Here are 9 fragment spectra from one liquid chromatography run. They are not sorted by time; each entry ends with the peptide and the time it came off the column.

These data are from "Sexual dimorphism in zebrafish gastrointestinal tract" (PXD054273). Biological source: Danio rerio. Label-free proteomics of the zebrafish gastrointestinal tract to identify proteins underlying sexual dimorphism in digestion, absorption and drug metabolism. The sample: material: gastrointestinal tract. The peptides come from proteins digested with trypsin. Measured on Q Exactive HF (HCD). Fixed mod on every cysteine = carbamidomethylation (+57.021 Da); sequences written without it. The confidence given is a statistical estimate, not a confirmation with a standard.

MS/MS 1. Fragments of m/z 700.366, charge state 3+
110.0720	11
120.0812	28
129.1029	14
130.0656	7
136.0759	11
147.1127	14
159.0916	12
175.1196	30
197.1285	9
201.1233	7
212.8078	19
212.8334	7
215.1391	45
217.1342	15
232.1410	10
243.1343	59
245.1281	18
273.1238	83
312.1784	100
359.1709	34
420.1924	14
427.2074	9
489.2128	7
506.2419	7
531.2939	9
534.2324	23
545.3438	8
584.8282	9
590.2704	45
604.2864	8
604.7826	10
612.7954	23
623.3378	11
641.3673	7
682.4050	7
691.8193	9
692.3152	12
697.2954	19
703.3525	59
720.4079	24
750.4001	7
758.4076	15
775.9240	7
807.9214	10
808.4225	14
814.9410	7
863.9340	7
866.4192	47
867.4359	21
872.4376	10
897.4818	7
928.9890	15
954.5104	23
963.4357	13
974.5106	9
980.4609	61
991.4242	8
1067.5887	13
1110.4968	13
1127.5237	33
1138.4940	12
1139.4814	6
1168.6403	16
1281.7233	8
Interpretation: IEIEDAM[Oxidation]LTLSGQHSIIGR - confident
Interpreted peaks:
110.0720	11	immonium H
120.0812	28	?
129.1029	14	?
130.0656	7	?
136.0759	11	?
147.1127	14	?
159.0916	12	?
175.1196	30	y(1)
197.1285	9	?
201.1233	7	?
212.8078	19	?
212.8334	7	?
215.1391	45	a(2)
217.1342	15	?
232.1410	10	y(2)
243.1343	59	b(2)
245.1281	18	?
273.1238	83	?
312.1784	100	?
359.1709	34	?
420.1924	14	?
427.2074	9	?
489.2128	7	?
506.2419	7	?
531.2939	9	?
534.2324	23	?
545.3438	8	y(5)
584.8282	9	y(11)^2
590.2704	45	?
604.2864	8	?
604.7826	10	?
612.7954	23	?
623.3378	11	?
641.3673	7	y(12)^2
682.4050	7	y(6)
691.8193	9	?
692.3152	12	?
697.2954	19	?
703.3525	59	?
720.4079	24	?
750.4001	7	y(14)^2
758.4076	15	?
775.9240	7	y(15)-CH4SO^2
807.9214	10	y(15)^2
808.4225	14	y(15)^2 13C
814.9410	7	?
863.9340	7	y(16)-NH3^2
866.4192	47	?
867.4359	21	?
872.4376	10	y(16)^2
897.4818	7	?
928.9890	15	y(17)^2
954.5104	23	y(9)
963.4357	13	?
974.5106	9	?
980.4609	61	?
991.4242	8	?
1067.5887	13	y(10)
1110.4968	13	?
1127.5237	33	?
1138.4940	12	?
1139.4814	6	?
1168.6403	16	y(11)
1281.7233	8	y(12)
Retention time: 73.2 min

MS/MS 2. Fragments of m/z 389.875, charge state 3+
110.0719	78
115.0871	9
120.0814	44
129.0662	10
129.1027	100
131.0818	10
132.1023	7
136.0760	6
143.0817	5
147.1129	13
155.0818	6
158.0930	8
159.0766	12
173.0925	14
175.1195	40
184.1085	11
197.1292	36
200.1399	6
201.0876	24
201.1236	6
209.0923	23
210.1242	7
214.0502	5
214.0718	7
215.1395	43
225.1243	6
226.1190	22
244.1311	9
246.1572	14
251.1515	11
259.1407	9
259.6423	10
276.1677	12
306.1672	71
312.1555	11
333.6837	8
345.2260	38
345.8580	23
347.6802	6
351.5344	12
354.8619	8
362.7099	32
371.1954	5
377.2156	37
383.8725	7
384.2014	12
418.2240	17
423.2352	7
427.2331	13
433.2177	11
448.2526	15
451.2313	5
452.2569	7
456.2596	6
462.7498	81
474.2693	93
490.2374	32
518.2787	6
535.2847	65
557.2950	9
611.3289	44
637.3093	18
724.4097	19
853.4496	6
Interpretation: DKAELHEVAR - confident
Interpreted peaks:
110.0719	78	immonium H
115.0871	9	?
120.0814	44	?
129.0662	10	?
129.1027	100	?
131.0818	10	?
132.1023	7	?
136.0760	6	?
143.0817	5	?
147.1129	13	?
155.0818	6	?
158.0930	8	y(1)-NH3
159.0766	12	?
173.0925	14	AE-CO internal
175.1195	40	y(1)
184.1085	11	?
197.1292	36	?
200.1399	6	KA internal
201.0876	24	AE internal
201.1236	6	?
209.0923	23	?
210.1242	7	?
214.0502	5	?
214.0718	7	?
215.1395	43	?
225.1243	6	?
226.1190	22	b(2)-H2O
244.1311	9	b(2)
246.1572	14	y(2)
251.1515	11	LH internal
259.1407	9	?
259.6423	10	?
276.1677	12	?
306.1672	71	y(5)^2
312.1555	11	?
333.6837	8	?
345.2260	38	y(3)
345.8580	23	?
347.6802	6	b(6)^2
351.5344	12	y(9)^3
354.8619	8	?
362.7099	32	y(6)^2
371.1954	5	?
377.2156	37	?
383.8725	7	prec-H2O^3
384.2014	12	prec-NH3^3
418.2240	17	y(7)-H2O^2
423.2352	7	?
427.2331	13	y(7)^2
433.2177	11	?
448.2526	15	?
451.2313	5	AELH internal
452.2569	7	?
456.2596	6	y(4)-H2O
462.7498	81	y(8)^2
474.2693	93	y(4)
490.2374	32	?
518.2787	6	?
535.2847	65	?
557.2950	9	b(5)
611.3289	44	y(5)
637.3093	18	?
724.4097	19	y(6)
853.4496	6	y(7)
Retention time: 7.9 min

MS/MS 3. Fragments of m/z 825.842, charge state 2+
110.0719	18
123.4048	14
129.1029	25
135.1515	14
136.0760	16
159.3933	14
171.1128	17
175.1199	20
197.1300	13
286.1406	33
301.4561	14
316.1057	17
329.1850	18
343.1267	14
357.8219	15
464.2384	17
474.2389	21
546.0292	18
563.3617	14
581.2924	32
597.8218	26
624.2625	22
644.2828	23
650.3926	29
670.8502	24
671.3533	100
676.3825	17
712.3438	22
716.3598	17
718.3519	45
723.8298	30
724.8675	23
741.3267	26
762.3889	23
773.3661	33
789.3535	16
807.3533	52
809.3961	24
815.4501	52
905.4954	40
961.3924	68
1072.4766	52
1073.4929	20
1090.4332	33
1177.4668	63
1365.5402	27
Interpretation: IGDSTSESSYCSETK - confident
Interpreted peaks:
110.0719	18	?
123.4048	14	?
129.1029	25	y(1)-H2O
135.1515	14	?
136.0760	16	immonium Y
159.3933	14	?
171.1128	17	b(2)
175.1199	20	?
197.1300	13	?
286.1406	33	b(3)
301.4561	14	?
316.1057	17	?
329.1850	18	?
343.1267	14	?
357.8219	15	?
464.2384	17	y(4)
474.2389	21	?
546.0292	18	?
563.3617	14	?
581.2924	32	?
597.8218	26	?
624.2625	22	y(5)
644.2828	23	?
650.3926	29	?
670.8502	24	?
671.3533	100	?
676.3825	17	?
712.3438	22	?
716.3598	17	?
718.3519	45	?
723.8298	30	?
724.8675	23	?
741.3267	26	?
762.3889	23	?
773.3661	33	?
789.3535	16	?
807.3533	52	?
809.3961	24	?
815.4501	52	?
905.4954	40	?
961.3924	68	y(8)
1072.4766	52	?
1073.4929	20	?
1090.4332	33	y(9)
1177.4668	63	y(10)
1365.5402	27	y(12)
Retention time: 13.2 min

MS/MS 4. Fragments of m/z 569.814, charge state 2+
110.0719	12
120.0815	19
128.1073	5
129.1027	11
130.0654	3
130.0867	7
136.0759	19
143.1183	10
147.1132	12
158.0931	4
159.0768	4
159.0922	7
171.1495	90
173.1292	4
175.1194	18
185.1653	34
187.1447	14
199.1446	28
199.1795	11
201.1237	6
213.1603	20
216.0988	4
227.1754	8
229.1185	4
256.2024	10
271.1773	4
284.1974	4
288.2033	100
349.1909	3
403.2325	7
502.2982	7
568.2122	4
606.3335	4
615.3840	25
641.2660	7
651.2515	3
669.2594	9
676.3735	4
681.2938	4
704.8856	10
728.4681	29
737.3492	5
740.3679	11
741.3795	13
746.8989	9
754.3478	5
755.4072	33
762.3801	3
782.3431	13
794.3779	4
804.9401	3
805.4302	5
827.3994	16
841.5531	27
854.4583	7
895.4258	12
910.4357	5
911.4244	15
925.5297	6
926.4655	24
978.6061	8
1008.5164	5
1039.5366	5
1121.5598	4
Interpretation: VLVSDLYAMK - confident
Interpreted peaks:
110.0719	12	?
120.0815	19	?
128.1073	5	?
129.1027	11	y(1)-H2O
130.0654	3	?
130.0867	7	y(1)-NH3
136.0759	19	immonium Y
143.1183	10	?
147.1132	12	y(1)
158.0931	4	?
159.0768	4	?
159.0922	7	?
171.1495	90	?
173.1292	4	?
175.1194	18	?
185.1653	34	a(2)
187.1447	14	?
199.1446	28	?
199.1795	11	?
201.1237	6	?
213.1603	20	b(2)
216.0988	4	?
227.1754	8	?
229.1185	4	?
256.2024	10	?
271.1773	4	?
284.1974	4	?
288.2033	100	?
349.1909	3	y(3)
403.2325	7	?
502.2982	7	?
568.2122	4	?
606.3335	4	?
615.3840	25	?
641.2660	7	?
651.2515	3	?
669.2594	9	?
676.3735	4	?
681.2938	4	?
704.8856	10	?
728.4681	29	?
737.3492	5	?
740.3679	11	y(6)
741.3795	13	?
746.8989	9	?
754.3478	5	?
755.4072	33	?
762.3801	3	?
782.3431	13	?
794.3779	4	?
804.9401	3	?
805.4302	5	?
827.3994	16	y(7)
841.5531	27	?
854.4583	7	?
895.4258	12	?
910.4357	5	?
911.4244	15	?
925.5297	6	?
926.4655	24	y(8)
978.6061	8	?
1008.5164	5	?
1039.5366	5	?
1121.5598	4	?
Looks chimeric with: VVTGGSDNHLILVDLR (3+), giving y(1) 175.1194, b(2) 199.1446, y(2) 288.2033, y(3) 403.2325, y(4) 502.2982, y(5) 615.3840, y(6) 728.4681, y(7) 841.5531, y(8) 978.6061
Retention time: 56.3 min

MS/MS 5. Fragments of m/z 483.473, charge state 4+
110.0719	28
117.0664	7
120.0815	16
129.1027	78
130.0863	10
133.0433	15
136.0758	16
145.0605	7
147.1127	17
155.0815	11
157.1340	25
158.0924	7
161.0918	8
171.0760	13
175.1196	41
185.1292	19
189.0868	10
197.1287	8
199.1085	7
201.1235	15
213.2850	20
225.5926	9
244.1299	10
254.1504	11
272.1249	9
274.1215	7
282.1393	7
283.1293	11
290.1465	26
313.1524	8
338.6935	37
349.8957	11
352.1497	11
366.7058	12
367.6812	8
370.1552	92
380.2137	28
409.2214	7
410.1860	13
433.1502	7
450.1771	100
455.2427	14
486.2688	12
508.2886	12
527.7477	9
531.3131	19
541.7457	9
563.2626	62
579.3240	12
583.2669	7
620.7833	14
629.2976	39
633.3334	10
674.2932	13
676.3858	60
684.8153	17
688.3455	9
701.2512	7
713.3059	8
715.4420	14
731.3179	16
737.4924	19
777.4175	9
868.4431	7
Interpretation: SGVCHCKPGVTGQLCDR - confident
Interpreted peaks:
110.0719	28	immonium H
117.0664	7	a(2)
120.0815	16	?
129.1027	78	?
130.0863	10	?
133.0433	15	immonium C(cam)
136.0758	16	?
145.0605	7	b(2)
147.1127	17	?
155.0815	11	?
157.1340	25	?
158.0924	7	y(1)-NH3
161.0918	8	?
171.0760	13	?
175.1196	41	y(1)
185.1292	19	?
189.0868	10	?
197.1287	8	?
199.1085	7	?
201.1235	15	?
213.2850	20	?
225.5926	9	y(3)^2
244.1299	10	b(3)
254.1504	11	PGV internal
272.1249	9	?
274.1215	7	?
282.1393	7	?
283.1293	11	?
290.1465	26	y(2)
313.1524	8	?
338.6935	37	?
349.8957	11	?
352.1497	11	?
366.7058	12	?
367.6812	8	?
370.1552	92	?
380.2137	28	?
409.2214	7	?
410.1860	13	?
433.1502	7	y(3)-NH3
450.1771	100	y(3)
455.2427	14	?
486.2688	12	?
508.2886	12	?
527.7477	9	?
531.3131	19	?
541.7457	9	b(10)^2
563.2626	62	y(4)
579.3240	12	?
583.2669	7	b(11)-H2O^2
620.7833	14	b(12)^2
629.2976	39	?
633.3334	10	?
674.2932	13	y(5)-NH3
676.3858	60	?
684.8153	17	b(13)^2
688.3455	9	?
701.2512	7	b(6)
713.3059	8	?
715.4420	14	?
731.3179	16	y(6)-NH3
737.4924	19	?
777.4175	9	?
868.4431	7	?
Retention time: 12.2 min

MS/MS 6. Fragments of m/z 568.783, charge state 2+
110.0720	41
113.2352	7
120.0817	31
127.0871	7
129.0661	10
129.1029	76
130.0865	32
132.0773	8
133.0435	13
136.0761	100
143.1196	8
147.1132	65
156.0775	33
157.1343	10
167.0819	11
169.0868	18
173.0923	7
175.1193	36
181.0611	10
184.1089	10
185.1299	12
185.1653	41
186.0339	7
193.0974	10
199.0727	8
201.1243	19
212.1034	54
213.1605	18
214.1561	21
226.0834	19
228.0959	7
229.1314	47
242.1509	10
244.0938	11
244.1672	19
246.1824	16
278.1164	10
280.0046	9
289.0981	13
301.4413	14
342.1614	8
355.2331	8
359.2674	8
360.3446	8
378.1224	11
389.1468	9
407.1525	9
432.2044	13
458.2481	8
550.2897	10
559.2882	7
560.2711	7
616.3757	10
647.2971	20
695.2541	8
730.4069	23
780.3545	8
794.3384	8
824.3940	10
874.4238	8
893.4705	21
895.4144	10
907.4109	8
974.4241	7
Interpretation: ENYNEQLVK - confident
Interpreted peaks:
110.0720	41	?
113.2352	7	?
120.0817	31	?
127.0871	7	?
129.0661	10	?
129.1029	76	y(1)-H2O
130.0865	32	y(1)-NH3
132.0773	8	?
133.0435	13	?
136.0761	100	immonium Y
143.1196	8	?
147.1132	65	y(1)
156.0775	33	?
157.1343	10	?
167.0819	11	?
169.0868	18	?
173.0923	7	?
175.1193	36	?
181.0611	10	?
184.1089	10	?
185.1299	12	?
185.1653	41	?
186.0339	7	?
193.0974	10	?
199.0727	8	?
201.1243	19	?
212.1034	54	?
213.1605	18	?
214.1561	21	?
226.0834	19	b(2)-H2O
228.0959	7	?
229.1314	47	?
242.1509	10	?
244.0938	11	b(2)
244.1672	19	y(4)^2
246.1824	16	y(2)
278.1164	10	?
280.0046	9	?
289.0981	13	?
301.4413	14	?
342.1614	8	?
355.2331	8	?
359.2674	8	y(3)
360.3446	8	?
378.1224	11	?
389.1468	9	b(3)-H2O
407.1525	9	b(3)
432.2044	13	?
458.2481	8	?
550.2897	10	?
559.2882	7	?
560.2711	7	prec-NH3^2
616.3757	10	y(5)
647.2971	20	?
695.2541	8	?
730.4069	23	y(6)
780.3545	8	?
794.3384	8	?
824.3940	10	?
874.4238	8	?
893.4705	21	y(7)
895.4144	10	?
907.4109	8	?
974.4241	7	?
Retention time: 16.6 min

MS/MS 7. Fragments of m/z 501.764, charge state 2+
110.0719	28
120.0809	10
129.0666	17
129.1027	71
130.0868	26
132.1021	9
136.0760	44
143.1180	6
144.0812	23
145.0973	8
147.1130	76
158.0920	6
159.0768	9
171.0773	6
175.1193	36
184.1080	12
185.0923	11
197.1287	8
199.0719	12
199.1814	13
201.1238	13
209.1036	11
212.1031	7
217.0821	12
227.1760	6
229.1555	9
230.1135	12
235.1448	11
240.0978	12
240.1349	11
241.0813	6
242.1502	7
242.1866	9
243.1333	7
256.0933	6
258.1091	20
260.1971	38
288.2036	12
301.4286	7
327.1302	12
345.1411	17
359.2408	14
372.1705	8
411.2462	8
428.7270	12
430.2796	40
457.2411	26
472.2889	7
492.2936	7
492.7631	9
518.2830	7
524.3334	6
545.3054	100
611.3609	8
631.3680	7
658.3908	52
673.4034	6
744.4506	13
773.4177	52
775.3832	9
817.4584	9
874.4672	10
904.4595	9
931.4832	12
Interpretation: AGTDIDAAIR - confident
Interpreted peaks:
110.0719	28	?
120.0809	10	?
129.0666	17	b(2)
129.1027	71	?
130.0868	26	?
132.1021	9	?
136.0760	44	?
143.1180	6	?
144.0812	23	?
145.0973	8	?
147.1130	76	?
158.0920	6	y(1)-NH3
159.0768	9	GT internal
171.0773	6	?
175.1193	36	y(1)
184.1080	12	?
185.0923	11	?
197.1287	8	?
199.0719	12	TD-H2O internal
199.1814	13	?
201.1238	13	?
209.1036	11	?
212.1031	7	b(3)-H2O
217.0821	12	TD internal
227.1760	6	?
229.1555	9	?
230.1135	12	b(3)
235.1448	11	?
240.0978	12	?
240.1349	11	?
241.0813	6	?
242.1502	7	?
242.1866	9	?
243.1333	7	?
256.0933	6	?
258.1091	20	DAA internal
260.1971	38	?
288.2036	12	y(2)
301.4286	7	?
327.1302	12	b(4)-H2O
345.1411	17	b(4)
359.2408	14	y(3)
372.1705	8	?
411.2462	8	?
428.7270	12	y(8)-H2O^2
430.2796	40	y(4)
457.2411	26	y(9)-H2O^2
472.2889	7	?
492.2936	7	?
492.7631	9	prec-H2O^2
518.2830	7	?
524.3334	6	?
545.3054	100	y(5)
611.3609	8	?
631.3680	7	?
658.3908	52	y(6)
673.4034	6	?
744.4506	13	?
773.4177	52	y(7)
775.3832	9	?
817.4584	9	?
874.4672	10	y(8)
904.4595	9	?
931.4832	12	y(9)
Retention time: 20.8 min

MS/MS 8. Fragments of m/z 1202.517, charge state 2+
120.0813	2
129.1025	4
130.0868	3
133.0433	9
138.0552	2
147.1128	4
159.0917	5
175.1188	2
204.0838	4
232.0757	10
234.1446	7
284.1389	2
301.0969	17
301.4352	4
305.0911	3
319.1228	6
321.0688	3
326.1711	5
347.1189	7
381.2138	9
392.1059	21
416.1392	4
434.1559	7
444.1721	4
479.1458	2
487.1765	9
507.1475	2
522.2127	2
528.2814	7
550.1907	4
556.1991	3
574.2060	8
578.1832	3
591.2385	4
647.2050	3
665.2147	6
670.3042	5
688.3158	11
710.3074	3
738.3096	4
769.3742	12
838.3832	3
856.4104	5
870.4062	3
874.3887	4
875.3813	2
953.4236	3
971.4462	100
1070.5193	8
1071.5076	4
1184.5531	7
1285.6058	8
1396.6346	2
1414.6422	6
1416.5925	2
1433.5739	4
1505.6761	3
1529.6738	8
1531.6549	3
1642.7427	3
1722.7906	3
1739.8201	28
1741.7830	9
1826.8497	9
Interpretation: ACCWSPLDETNVPWCFFSK - confident
Interpreted peaks:
120.0813	2	immonium F
129.1025	4	y(1)-H2O
130.0868	3	y(1)-NH3
133.0433	9	immonium C(cam)
138.0552	2	?
147.1128	4	y(1)
159.0917	5	immonium W
175.1188	2	?
204.0838	4	a(2)
232.0757	10	b(2)
234.1446	7	y(2)
284.1389	2	PW internal
301.0969	17	?
301.4352	4	?
305.0911	3	?
319.1228	6	CW-CO internal
321.0688	3	CC internal
326.1711	5	PLD internal
347.1189	7	CW internal
381.2138	9	y(3)
392.1059	21	b(3)
416.1392	4	?
434.1559	7	?
444.1721	4	PWC internal
479.1458	2	?
487.1765	9	?
507.1475	2	CCW internal
522.2127	2	?
528.2814	7	y(4)
550.1907	4	a(4)
556.1991	3	?
574.2060	8	?
578.1832	3	b(4)
591.2385	4	PWCF internal
647.2050	3	b(5)-H2O
665.2147	6	b(5)
670.3042	5	y(5)-H2O
688.3158	11	y(5)
710.3074	3	?
738.3096	4	PWCFF internal
769.3742	12	?
838.3832	3	?
856.4104	5	?
870.4062	3	y(14)^2
874.3887	4	y(6)
875.3813	2	?
953.4236	3	y(7)-H2O
971.4462	100	y(7)
1070.5193	8	y(8)
1071.5076	4	?
1184.5531	7	y(9)
1285.6058	8	y(10)
1396.6346	2	y(11)-H2O
1414.6422	6	y(11)
1416.5925	2	?
1433.5739	4	b(12)
1505.6761	3	?
1529.6738	8	y(12)
1531.6549	3	?
1642.7427	3	y(13)
1722.7906	3	y(14)-NH3
1739.8201	28	y(14)
1741.7830	9	?
1826.8497	9	y(15)
Retention time: 73.8 min

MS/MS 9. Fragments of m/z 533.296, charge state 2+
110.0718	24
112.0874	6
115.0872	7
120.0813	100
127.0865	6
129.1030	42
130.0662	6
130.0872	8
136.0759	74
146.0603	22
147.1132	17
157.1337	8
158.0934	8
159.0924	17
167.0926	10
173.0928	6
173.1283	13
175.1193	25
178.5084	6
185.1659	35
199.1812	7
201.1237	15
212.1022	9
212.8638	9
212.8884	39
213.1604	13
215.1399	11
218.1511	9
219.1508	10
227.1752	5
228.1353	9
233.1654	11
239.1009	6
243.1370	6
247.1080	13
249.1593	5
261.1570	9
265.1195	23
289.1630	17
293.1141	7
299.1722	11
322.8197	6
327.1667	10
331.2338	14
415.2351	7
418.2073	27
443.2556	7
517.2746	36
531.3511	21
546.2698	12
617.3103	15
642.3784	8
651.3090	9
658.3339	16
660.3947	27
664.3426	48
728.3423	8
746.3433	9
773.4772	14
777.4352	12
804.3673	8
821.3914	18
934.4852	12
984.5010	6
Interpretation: EYLESLLAK - confident
Interpreted peaks:
110.0718	24	?
112.0874	6	?
115.0872	7	?
120.0813	100	?
127.0865	6	?
129.1030	42	y(1)-H2O
130.0662	6	?
130.0872	8	y(1)-NH3
136.0759	74	immonium Y
146.0603	22	?
147.1132	17	y(1)
157.1337	8	?
158.0934	8	?
159.0924	17	?
167.0926	10	?
173.0928	6	?
173.1283	13	?
175.1193	25	?
178.5084	6	?
185.1659	35	?
199.1812	7	?
201.1237	15	y(2)-NH3
212.1022	9	?
212.8638	9	?
212.8884	39	?
213.1604	13	?
215.1399	11	?
218.1511	9	y(2)
219.1508	10	?
227.1752	5	?
228.1353	9	?
233.1654	11	?
239.1009	6	?
243.1370	6	?
247.1080	13	?
249.1593	5	?
261.1570	9	?
265.1195	23	a(2)
289.1630	17	?
293.1141	7	b(2)
299.1722	11	?
322.8197	6	?
327.1667	10	?
331.2338	14	y(3)
415.2351	7	?
418.2073	27	?
443.2556	7	?
517.2746	36	?
531.3511	21	y(5)
546.2698	12	?
617.3103	15	?
642.3784	8	y(6)-H2O
651.3090	9	?
658.3339	16	?
660.3947	27	y(6)
664.3426	48	?
728.3423	8	?
746.3433	9	?
773.4772	14	y(7)
777.4352	12	?
804.3673	8	?
821.3914	18	?
934.4852	12	?
984.5010	6	?
Looks chimeric with: KNPNGFYLFVEGGR (3+), giving y(1) 175.1193, y(3) 289.1630, y(4) 418.2073, y(5) 517.2746, b(6) 658.3339, y(6) 664.3426, b(7) 821.3914, b(8) 934.4852
Retention time: 60.5 min